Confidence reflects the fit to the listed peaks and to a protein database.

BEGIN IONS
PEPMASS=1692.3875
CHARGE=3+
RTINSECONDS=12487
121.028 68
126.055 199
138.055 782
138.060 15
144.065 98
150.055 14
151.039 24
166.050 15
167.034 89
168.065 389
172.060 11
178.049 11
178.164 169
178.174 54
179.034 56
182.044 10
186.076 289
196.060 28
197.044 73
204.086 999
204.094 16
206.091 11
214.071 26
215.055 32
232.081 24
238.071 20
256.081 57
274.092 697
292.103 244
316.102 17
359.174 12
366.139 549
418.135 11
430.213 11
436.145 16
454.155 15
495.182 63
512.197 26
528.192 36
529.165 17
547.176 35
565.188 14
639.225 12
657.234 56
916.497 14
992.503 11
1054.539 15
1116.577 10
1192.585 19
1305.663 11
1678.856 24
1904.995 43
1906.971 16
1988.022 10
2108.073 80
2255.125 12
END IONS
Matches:
1. LMNAPLYLAEWQNITK plus an N-glycan near 3170 Da; its composition is open | high
Observed mass: 5074.141 Da
Annotation: 359.174 -> b_3; 430.213 -> b_4; 916.497 -> b_8; 1116.577 -> b_10; 138.055 -> oxonium HexNAc fragment; 144.065 -> oxonium HexNAc fragment; 168.065 -> oxonium HexNAc-2H2O; 186.076 -> oxonium HexNAc-H2O; 204.086 -> oxonium HexNAc; 274.092 -> oxonium NeuAc-H2O; 292.103 -> oxonium NeuAc; 366.139 -> oxonium HexHexNAc; 512.197 -> oxonium HexHexNAcFuc; 528.192 -> oxonium Hex2HexNAc; 657.234 -> oxonium HexHexNAcNeuAc; 1054.539 -> Y1++; 1904.995 -> Y0; 2108.073 -> Y1

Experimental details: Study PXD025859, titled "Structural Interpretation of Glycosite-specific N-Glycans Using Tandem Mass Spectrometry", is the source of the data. Sample details: organism: Mus musculus; material: brain; treatment: untreated; extract: C18 desalting, MAX then HILIC glycopeptide enrichment. Proteolytic enzyme: trypsin. Fragmentation was carried out by HCD, with Orbitrap Fusion Lumos as the instrument.